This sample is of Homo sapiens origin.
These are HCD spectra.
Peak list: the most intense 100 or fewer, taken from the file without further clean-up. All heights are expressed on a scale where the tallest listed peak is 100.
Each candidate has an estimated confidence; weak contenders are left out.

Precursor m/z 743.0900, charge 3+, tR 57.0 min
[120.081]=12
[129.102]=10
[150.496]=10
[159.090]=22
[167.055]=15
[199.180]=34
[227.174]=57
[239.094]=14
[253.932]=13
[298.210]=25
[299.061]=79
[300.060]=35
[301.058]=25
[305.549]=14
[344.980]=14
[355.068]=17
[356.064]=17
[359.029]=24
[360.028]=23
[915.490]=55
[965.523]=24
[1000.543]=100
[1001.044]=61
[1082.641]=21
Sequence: KVKPKKAKGPISEHQ(deam)KSGAAH
Match confidence: weak, 50%
Not ruled out: KVKPKKAKGPISEHQKSGAAH as its M+1 isotope - very weak, 10%
Measured neutral mass: 2226.248 Da
Fragment ions under the best match: 1000.543 y19 2+; 1001.044 y19 2+ isotope